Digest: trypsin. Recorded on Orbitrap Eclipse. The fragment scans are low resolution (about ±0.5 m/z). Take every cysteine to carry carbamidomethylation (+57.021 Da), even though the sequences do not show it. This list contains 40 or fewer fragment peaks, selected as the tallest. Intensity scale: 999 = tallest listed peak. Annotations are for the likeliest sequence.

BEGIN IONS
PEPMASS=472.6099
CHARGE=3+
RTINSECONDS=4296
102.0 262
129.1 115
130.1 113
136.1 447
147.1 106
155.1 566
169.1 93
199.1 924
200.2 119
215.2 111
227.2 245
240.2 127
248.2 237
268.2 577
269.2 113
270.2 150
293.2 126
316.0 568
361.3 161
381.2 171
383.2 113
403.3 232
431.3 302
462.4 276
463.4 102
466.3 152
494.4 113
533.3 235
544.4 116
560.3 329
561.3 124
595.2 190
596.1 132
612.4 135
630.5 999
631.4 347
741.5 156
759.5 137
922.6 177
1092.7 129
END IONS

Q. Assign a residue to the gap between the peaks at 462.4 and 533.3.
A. The interval measures 70.9 and matches alanine (A), residue mass 71.0.

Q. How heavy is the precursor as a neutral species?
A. It is 1414.808 Da, since (m/z − 1.00728) × 3 gives that value.

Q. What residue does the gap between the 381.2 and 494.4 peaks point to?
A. A gap of 113.2 fits leucine or isoleucine (L/I), residue mass 113.1.

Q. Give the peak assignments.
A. y1+ (147.1) | y2+ (248.2) | y3+ (361.3) | y4+ (462.4) | y5+ (533.3) | y6+ (630.5) | y6++ (316.0) | y7+ (759.5) | y8+ (922.6) | y10+ (1092.7) | y11++ (595.2) | b2+ (227.2) | b4+ (381.2) | b5+ (494.4) | y1-H2O+ (129.1) | y6-H2O+ (612.4) | y7-H2O+ (741.5) | a2+ (199.1) | a5+ (466.3) | Y immonium (136.1) | y4+ M+1 (463.4) | y6+ M+1 (631.4)

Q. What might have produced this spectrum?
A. LIPGLYEPATLTK 99%

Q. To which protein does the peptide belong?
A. Myosin H (TGME49_243250, A0A125YQD4), residues 128 to 140.

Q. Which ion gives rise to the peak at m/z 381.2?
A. Ion: b4+. m/z: 381.2. Corresponds to the first 4 residues (LIPG), charge 1+.